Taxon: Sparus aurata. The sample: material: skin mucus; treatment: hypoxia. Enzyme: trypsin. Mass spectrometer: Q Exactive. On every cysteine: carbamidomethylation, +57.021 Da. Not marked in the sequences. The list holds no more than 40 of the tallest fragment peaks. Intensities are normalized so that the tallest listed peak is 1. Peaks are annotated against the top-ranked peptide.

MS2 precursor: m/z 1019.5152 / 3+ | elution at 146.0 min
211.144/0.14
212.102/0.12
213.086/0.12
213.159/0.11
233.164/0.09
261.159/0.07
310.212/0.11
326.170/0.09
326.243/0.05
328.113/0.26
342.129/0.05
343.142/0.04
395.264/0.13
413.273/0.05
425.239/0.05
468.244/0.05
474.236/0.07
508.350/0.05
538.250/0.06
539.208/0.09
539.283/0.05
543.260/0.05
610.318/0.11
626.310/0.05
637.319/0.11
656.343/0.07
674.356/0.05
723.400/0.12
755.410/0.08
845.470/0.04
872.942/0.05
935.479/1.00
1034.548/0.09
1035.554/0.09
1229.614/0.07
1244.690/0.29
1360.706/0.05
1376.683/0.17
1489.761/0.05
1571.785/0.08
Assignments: y4 = 539.28 | y5 = 610.32 | y6 = 723.40 | y8 = 935.48 | y8(2+) = 468.24 | y9 = 1034.55 | y11 = 1244.69 | y14 = 1571.79 | b2 = 213.16 | b3 = 326.24 | b4 = 413.27 | b4-18 = 395.26 | b5-18 = 508.35 | b7-18 = 755.41 | int PL = 211.14 | int PN = 212.10 | int DP = 213.09 | int PLV = 310.21 | int DPL = 326.17 | int PDD = 328.11 | int DPLV = 425.24 | int LSIC = 474.24 | int PDDPL = 538.25 | int PNPDD = 539.21 | int PDIAQT = 626.31 | int PDDPLV = 637.32 | y9 13C = 1035.55
Sequence: VLLSICSLLCDPNPDDPLVPDIAQTYK [90%]
Modifications: only the fixed ones
Error: -0.3 ppm
Matched intensity: 81%
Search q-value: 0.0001
Observed mass: 3055.524 Da
Order taken from the database: V1-L2, I5-N13, P14-D16, P17-L18, P20-D21, Q24-K27